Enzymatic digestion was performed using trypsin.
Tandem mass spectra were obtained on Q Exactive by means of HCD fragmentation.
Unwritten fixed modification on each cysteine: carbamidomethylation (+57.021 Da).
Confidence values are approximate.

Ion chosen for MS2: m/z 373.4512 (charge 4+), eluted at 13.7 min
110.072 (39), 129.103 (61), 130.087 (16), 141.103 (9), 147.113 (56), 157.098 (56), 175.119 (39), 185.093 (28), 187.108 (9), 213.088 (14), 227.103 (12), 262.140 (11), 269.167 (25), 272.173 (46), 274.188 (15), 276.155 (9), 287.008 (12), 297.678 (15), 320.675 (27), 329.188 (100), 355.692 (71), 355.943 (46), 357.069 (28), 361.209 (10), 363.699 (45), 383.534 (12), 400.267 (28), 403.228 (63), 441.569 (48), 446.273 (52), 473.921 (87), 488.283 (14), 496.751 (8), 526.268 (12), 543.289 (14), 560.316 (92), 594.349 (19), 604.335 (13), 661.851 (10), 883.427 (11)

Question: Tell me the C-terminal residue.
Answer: Arginine (R)

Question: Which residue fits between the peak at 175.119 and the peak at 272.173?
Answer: Measured gap 97.054 versus residue mass 97.053: a match to proline (P).

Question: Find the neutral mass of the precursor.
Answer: Using (m/z − 1.00728) × 4, the mass is 1489.776 Da.

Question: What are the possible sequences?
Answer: APDNRETLGHKPR (almost certain, 99%)

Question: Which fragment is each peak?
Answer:
m/z 110.07: imm. H
m/z 141.10: a2
m/z 175.12: y1
m/z 269.17: y4^2+
m/z 272.17: y2
m/z 297.68: y5^2+
m/z 355.69: y12^4+
m/z 355.94: y12^4+ isotope
m/z 400.27: y3
m/z 403.23: y10^3+
m/z 441.57: y11^3+
m/z 473.92: y12^3+
m/z 594.35: y5
m/z 604.34: y10^2+
m/z 661.85: y11^2+